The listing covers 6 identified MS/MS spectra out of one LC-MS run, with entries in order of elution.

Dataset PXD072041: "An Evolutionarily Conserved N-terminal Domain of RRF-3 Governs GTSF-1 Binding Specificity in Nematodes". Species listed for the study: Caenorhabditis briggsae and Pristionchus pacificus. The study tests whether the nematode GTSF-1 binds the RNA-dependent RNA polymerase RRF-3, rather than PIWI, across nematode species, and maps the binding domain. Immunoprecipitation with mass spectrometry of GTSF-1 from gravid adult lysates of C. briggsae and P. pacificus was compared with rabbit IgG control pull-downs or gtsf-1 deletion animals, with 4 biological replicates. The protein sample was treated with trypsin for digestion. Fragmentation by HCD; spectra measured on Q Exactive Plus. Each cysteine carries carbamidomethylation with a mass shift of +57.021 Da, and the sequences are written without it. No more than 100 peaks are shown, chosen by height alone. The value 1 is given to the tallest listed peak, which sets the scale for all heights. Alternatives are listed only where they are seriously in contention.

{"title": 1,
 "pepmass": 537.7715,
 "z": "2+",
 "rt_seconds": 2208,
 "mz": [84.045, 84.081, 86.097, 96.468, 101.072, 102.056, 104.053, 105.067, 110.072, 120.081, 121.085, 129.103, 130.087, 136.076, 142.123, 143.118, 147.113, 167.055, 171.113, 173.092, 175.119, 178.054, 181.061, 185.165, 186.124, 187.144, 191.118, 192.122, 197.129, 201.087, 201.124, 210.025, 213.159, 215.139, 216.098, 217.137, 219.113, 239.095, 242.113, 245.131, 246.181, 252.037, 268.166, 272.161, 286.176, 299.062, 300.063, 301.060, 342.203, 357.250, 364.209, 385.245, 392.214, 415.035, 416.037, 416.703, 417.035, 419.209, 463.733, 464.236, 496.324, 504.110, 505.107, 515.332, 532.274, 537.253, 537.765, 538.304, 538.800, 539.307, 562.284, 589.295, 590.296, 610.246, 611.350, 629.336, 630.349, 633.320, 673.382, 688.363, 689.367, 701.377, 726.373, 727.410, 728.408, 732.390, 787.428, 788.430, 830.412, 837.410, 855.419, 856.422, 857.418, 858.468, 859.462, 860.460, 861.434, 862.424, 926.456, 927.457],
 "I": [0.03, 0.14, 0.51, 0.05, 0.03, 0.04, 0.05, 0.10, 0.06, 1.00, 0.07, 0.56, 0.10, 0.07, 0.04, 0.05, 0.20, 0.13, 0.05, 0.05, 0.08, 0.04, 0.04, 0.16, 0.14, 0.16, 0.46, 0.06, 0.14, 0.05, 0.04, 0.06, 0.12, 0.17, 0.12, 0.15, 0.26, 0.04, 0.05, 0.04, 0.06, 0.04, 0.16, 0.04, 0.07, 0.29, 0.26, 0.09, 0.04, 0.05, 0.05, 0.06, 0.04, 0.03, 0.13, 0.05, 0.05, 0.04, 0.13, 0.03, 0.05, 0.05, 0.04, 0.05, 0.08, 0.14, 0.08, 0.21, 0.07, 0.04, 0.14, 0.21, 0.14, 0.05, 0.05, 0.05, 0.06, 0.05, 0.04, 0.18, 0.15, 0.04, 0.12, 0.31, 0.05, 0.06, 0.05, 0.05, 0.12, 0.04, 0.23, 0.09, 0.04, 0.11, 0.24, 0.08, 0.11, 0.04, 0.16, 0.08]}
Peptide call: FAEDDHIVK isolated at M+1
ID confidence: firm
Monoisotopic mass: 1072.5189 Da
Protein match: U5 small nuclear ribonucleoprotein 200 kDa helicase (WBGene00276775, A0A8R1UUD4)
Stretches of unproven order: H6-I7
Fragment matches: 84.045 immonium E-H2O, 84.081 immonium K-NH3, 86.097 immonium L/I, 102.056 immonium E, 110.072 immonium H, 120.081 immonium F, 121.085 immonium F iso1, 129.103 y1-H2O, 130.087 y1-NH3, 147.113 y1, 191.118 a2, 192.122 a2 iso1, 219.113 b2, 246.181 y2, 419.209 y7-H2O++, 463.733 y8++, 464.236 y8++ iso1, 496.324 y4, 611.350 y5, 726.373 y6, 837.410 y7-H2O, 855.419 y7, 856.422 y7 iso1, 857.418 y7 iso2, 926.456 y8, 927.457 y8 iso1

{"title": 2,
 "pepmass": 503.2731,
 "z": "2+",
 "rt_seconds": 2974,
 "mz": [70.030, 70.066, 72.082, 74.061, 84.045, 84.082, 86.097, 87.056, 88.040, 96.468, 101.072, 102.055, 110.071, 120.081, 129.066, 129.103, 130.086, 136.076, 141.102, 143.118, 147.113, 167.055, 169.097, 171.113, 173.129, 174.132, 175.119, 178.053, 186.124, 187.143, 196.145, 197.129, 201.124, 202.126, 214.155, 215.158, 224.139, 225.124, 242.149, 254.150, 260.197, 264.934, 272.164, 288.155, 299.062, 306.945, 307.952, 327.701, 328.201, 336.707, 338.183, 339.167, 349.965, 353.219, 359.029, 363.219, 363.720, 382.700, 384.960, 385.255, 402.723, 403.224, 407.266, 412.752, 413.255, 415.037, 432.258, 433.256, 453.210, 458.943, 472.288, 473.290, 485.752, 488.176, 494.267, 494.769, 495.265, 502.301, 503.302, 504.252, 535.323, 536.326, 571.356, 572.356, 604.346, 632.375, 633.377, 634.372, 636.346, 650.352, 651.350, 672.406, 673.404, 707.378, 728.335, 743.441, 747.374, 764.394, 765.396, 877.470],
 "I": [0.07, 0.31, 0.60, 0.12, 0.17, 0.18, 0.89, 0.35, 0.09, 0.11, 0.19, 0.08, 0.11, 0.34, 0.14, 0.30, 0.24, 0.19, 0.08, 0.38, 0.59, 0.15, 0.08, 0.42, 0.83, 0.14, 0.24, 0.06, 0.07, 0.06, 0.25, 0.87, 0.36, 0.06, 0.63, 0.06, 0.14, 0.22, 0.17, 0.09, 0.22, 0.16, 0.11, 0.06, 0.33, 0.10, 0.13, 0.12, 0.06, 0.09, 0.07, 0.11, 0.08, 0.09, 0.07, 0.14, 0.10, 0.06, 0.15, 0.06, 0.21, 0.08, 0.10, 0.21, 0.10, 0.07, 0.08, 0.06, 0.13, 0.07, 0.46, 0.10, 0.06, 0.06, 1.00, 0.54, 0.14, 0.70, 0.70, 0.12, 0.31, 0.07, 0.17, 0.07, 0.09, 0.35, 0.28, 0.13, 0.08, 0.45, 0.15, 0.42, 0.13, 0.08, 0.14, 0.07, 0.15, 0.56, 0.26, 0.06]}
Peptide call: QINN[+0.9840]GAFIK
ID confidence: firm
Monoisotopic mass: 1004.5291 Da
Mass error: +2.5 ppm
Protein match: Large ribosomal subunit protein uL30 (WBGene00094465, A0A2A6BUE6)
Stretches of unproven order: G5-A6
Fragment matches: 84.045 immonium Q-NH3, 84.082 immonium K-NH3, 86.097 immonium L/I, 87.056 immonium N, 101.072 a1, 120.081 immonium F, 129.103 y1-H2O, 130.086 y1-NH3, 147.113 y1, 214.155 a2, 215.158 a2 iso1, 224.139 b2-H2O, 225.124 b2-NH3, 242.149 b2, 260.197 y2, 338.183 b3-H2O, 339.167 b3-NH3, 382.700 y7++, 407.266 y3, 453.210 b4-H2O, 494.267 precursor-H2O++, 494.769 precursor-H2O++ iso1, 535.323 y5, 536.326 y5 iso1, 650.352 y6, 651.350 y6 iso1, 728.335 b7-H2O, 747.374 y7-NH3, 764.394 y7, 765.396 y7 iso1, 877.470 y8

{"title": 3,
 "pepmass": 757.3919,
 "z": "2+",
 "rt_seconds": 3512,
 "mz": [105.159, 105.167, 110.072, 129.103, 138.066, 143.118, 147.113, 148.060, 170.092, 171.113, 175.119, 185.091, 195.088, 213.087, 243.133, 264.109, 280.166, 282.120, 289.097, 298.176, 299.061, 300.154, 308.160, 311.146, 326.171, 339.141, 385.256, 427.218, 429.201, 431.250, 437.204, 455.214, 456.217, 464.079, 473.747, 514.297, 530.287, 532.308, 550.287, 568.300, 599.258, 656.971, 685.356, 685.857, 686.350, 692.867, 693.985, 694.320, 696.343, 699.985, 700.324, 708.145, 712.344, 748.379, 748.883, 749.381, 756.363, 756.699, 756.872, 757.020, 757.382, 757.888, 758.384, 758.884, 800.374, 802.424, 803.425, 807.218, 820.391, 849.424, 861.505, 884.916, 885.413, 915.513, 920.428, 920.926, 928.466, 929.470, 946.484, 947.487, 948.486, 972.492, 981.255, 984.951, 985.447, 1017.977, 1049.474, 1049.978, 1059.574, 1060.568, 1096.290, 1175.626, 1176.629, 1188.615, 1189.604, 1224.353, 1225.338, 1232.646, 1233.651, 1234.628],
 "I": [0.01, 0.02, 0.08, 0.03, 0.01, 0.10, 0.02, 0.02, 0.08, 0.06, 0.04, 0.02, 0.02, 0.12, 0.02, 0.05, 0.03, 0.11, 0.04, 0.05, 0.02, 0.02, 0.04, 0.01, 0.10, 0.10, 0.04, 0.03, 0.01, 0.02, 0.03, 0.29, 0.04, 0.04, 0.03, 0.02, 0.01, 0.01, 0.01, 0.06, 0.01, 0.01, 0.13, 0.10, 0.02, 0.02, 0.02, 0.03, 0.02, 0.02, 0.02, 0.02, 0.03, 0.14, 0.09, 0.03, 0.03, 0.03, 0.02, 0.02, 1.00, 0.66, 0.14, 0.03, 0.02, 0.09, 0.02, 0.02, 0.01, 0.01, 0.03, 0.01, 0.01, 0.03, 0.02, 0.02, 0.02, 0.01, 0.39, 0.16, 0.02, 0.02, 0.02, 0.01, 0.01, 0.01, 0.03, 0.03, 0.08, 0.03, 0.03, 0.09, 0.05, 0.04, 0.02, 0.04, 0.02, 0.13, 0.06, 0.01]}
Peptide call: [+26.0157]-EGLELPTSEEQKK
ID confidence: good
Monoisotopic mass: 1512.7672 Da
Mass error: +1.4 ppm
Protein match: Heat shock protein 90 (WBGene00107635, A0A8R1YC69)
Stretches of unproven order: E1-G2, S8-E9, E10-K12
Fragment matches: 129.103 y1-H2O, 143.118 internal GL-CO, 147.113 y1, 171.113 internal GL, 185.091 a2, 213.087 b2, 243.133 internal LE, 298.176 a3, 300.154 internal GLE, 308.160 b3-H2O, 326.171 b3, 385.256 y3-H2O, 427.218 a4, 437.204 b4-H2O, 455.214 b4, 456.217 b4 iso1, 473.747 y8++, 514.297 y4-H2O, 530.287 y9++, 532.308 y4, 550.287 b5-H2O, 568.300 b5, 748.379 y6, 749.381 y6 iso1, 849.424 y7, 928.466 y8-H2O, 929.470 y8-H2O iso1, 946.484 y8, 947.487 y8 iso1, 948.486 y8 iso2, 1059.574 y9, 1060.568 y9 iso1, 1188.615 y10

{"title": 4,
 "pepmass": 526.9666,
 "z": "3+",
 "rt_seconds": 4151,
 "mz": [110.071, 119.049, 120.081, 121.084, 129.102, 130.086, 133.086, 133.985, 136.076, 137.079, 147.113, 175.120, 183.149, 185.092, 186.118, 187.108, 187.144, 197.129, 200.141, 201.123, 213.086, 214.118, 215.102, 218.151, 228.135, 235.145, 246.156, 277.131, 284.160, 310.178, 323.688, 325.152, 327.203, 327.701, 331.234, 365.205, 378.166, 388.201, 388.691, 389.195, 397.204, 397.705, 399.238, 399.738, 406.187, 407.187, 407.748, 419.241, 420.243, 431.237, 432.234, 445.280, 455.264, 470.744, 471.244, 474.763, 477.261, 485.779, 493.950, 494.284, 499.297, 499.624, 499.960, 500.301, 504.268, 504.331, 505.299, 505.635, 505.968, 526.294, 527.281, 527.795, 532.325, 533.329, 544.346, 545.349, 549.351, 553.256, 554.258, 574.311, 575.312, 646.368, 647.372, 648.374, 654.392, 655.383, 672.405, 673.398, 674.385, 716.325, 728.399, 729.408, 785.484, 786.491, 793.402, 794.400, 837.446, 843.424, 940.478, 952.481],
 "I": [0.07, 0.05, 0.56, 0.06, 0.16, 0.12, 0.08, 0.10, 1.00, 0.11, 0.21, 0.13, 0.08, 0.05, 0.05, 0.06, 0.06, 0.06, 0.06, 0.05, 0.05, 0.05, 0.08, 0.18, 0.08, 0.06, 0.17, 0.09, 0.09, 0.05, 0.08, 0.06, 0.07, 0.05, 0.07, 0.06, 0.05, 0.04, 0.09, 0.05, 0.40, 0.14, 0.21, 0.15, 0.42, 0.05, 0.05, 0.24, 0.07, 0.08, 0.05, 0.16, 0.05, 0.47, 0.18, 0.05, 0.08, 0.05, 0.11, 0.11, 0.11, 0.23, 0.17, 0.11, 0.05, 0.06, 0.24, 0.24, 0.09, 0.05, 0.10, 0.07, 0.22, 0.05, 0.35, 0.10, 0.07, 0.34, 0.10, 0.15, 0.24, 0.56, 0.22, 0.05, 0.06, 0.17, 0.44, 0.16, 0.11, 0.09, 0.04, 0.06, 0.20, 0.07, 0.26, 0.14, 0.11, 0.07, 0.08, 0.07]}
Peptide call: RVYINM[+15.9949]LQVNLAK isolated at M+1
ID confidence: firm
Monoisotopic mass: 1576.8759 Da
Stretches of unproven order: R1-Y3
Fragment matches: 120.081 b2-NH3++, 129.102 y1-H2O, 130.086 y1-NH3, 136.076 immonium Y, 137.079 immonium Y iso1, 147.113 y1, 200.141 y2-H2O, 201.123 y2-NH3, 214.118 internal VN, 218.151 y2, 228.135 internal IN, 323.688 b5++, 327.203 internal VNL, 331.234 y3, 388.201 b6-H2O++, 388.691 b6-NH3++, 389.195 b6-NH3++ iso1, 397.204 b6++, 397.705 b6++ iso1, 419.241 b3, 420.243 b3 iso1, 445.280 y4, 455.264 internal LQVN, 504.331 a4, 505.299 precursor-CH4SO+++, 505.635 precursor-CH4SO+++ iso1, 505.968 precursor-CH4SO+++ iso2, 532.325 b4, 533.329 b4 iso1, 544.346 y5, 545.349 y5 iso1, 646.368 b5, 647.372 b5 iso1, 648.374 b5 iso2, 655.383 y6-NH3, 672.405 y6, 729.408 b6-CH4SO, 785.484 y7, 786.491 y7 iso1, 793.402 b6, 794.400 b6 iso1

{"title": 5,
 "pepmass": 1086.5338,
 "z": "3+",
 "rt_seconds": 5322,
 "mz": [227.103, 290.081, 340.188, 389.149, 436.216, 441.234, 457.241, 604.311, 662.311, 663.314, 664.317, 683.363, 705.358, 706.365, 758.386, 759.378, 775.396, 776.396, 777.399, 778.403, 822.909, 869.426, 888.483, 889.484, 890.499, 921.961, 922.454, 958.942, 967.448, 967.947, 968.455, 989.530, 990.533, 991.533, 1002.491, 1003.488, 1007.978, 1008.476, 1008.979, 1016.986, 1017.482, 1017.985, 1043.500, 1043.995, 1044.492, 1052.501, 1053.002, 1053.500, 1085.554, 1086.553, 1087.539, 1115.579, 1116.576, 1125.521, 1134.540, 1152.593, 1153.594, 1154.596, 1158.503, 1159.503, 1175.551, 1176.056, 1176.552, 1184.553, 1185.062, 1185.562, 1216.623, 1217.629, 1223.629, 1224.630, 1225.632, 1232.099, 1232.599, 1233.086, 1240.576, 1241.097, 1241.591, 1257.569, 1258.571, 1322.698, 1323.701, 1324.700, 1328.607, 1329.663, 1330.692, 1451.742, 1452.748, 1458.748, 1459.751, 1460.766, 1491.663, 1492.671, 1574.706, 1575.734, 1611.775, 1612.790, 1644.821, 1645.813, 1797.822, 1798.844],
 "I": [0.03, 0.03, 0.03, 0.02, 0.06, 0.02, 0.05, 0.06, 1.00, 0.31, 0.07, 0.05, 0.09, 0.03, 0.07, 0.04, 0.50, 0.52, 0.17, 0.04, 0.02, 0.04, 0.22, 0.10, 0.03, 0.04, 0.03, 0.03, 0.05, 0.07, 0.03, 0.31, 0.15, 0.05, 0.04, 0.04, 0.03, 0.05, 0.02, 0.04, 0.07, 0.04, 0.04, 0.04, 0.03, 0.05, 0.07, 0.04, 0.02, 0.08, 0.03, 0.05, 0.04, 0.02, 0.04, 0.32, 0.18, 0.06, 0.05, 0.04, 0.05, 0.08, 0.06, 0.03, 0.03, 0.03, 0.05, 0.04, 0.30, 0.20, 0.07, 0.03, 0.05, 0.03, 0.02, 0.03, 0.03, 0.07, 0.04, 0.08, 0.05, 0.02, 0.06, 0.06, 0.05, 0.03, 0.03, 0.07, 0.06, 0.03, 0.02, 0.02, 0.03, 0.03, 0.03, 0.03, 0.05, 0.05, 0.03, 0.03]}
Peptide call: KDNVFTAPELTLEGECEVAYTILPESSSR isolated at M+2
ID confidence: firm
Monoisotopic mass: 3254.5653 Da
Stretches of unproven order: K1-V4, P8-E9, L12-E13, P24-E25, S26-R29
Fragment matches: 227.103 b2-NH3, 290.081 internal EC, 340.188 internal PEL, 389.149 internal CEV, 436.216 y4, 441.234 internal PELT, 457.241 b4, 604.311 b5, 662.311 y6, 663.314 y6 iso1, 664.317 y6 iso2, 683.363 internal PELTLE, 705.358 b6, 706.365 b6 iso1, 758.386 b14++, 775.396 y7, 776.396 b7, 777.399 b7 iso1, 778.403 b7 iso2, 822.909 b15++, 888.483 y8, 889.484 y8 iso1, 958.942 b17-NH3++, 967.448 b17++, 967.947 b17++ iso1, 968.455 b17++ iso2, 989.530 y9, 990.533 y9 iso1, 991.533 y9 iso2, 1002.491 b9, 1003.488 b9 iso1, 1007.978 b18-H2O++, 1008.476 b18-NH3++, 1008.979 b18-NH3++ iso1, 1016.986 b18++, 1017.482 b18++ iso1, 1017.985 b18++ iso2, 1043.500 b19-H2O++, 1043.995 b19-H2O++ iso1, 1044.492 b19-H2O++ iso2, 1052.501 b19++, 1053.002 b19++ iso1, 1053.500 b19++ iso2, 1115.579 b10, 1116.576 b10 iso1, 1152.593 y10, 1153.594 y10 iso1, 1154.596 y10 iso2, 1175.551 b21-H2O++, 1176.056 b21-H2O++ iso1, 1176.552 b21-H2O++ iso2, 1184.553 b21++, 1185.062 b21++ iso1, 1185.562 b21++ iso2, 1216.623 b11, 1217.629 b11 iso1, 1223.629 y11, 1224.630 y11 iso1, 1225.632 y11 iso2, 1232.099 b22-H2O++, 1232.599 b22-H2O++ iso1, 1241.097 b22++, 1241.591 b22++ iso1, 1322.698 y12, 1323.701 y12 iso1, 1324.700 y12 iso2, 1451.742 y13, 1452.748 y13 iso1, 1458.748 b13, 1459.751 b13 iso1, 1460.766 b13 iso2, 1611.775 y14, 1612.790 y14 iso1, 1644.821 b15, 1645.813 b15 iso1, 1797.822 y16

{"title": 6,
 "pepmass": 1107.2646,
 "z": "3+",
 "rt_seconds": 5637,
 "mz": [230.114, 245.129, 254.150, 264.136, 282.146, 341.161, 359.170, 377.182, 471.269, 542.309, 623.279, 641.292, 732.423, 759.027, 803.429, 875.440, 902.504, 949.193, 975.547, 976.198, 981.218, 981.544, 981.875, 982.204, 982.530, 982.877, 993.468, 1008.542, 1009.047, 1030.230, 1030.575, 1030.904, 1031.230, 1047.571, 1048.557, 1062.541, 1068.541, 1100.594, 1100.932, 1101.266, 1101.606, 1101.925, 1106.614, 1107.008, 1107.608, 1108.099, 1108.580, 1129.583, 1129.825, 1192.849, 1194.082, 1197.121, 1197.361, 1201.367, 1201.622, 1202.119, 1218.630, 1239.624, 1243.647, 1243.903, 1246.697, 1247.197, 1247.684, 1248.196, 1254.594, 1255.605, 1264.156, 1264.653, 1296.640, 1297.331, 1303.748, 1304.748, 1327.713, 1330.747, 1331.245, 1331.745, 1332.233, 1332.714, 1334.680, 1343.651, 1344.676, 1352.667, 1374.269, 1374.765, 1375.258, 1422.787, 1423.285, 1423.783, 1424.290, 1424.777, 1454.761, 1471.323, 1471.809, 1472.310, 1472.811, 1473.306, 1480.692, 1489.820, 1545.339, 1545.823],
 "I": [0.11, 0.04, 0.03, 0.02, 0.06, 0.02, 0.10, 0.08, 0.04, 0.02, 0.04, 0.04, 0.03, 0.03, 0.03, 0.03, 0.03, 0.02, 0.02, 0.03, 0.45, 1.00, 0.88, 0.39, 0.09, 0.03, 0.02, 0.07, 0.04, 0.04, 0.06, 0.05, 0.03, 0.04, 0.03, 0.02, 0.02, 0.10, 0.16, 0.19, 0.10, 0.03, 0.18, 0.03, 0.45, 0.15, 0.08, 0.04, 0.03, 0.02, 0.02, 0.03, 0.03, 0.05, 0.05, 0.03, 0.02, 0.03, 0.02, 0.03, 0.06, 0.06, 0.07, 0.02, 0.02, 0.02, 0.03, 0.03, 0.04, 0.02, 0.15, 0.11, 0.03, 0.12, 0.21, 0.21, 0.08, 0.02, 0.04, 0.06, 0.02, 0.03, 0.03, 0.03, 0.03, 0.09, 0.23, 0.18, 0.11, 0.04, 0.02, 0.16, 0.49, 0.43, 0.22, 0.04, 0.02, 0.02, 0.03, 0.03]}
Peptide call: QTFPPSPAPYISEVTLTGKPFVISAGSWVLK isolated at M+2
ID confidence: good
Monoisotopic mass: 3316.7748 Da
Protein match: Uncharacterized protein (WBGene00104946, A0A8R1YFW3)
Stretches of unproven order: Q1-T2, P7-A8, P9-K19, P20-K31
Fragment matches: 230.114 b2, 264.136 internal PPS-H2O, 282.146 internal PPS, 359.170 b3-H2O, 377.182 b3, 641.292 b6-NH3, 1030.230 y29+++, 1047.571 b20-H2O++, 1100.594 precursor-H2O+++, 1100.932 precursor-H2O+++ iso1, 1101.266 precursor-H2O+++ iso2, 1101.606 precursor-H2O+++ iso3, 1246.697 y23++, 1247.197 y23++ iso1, 1303.748 y12, 1304.748 y12 iso1, 1330.747 y25++, 1331.245 y25++ iso1, 1331.745 y25++ iso2, 1374.269 y26++, 1374.765 y26++ iso1, 1375.258 y26++ iso2, 1422.787 y27++, 1423.285 y27++ iso1, 1423.783 y27++ iso2, 1424.290 y27++ iso3, 1471.323 y28++, 1471.809 y14-NH3, 1472.811 y14-NH3 iso1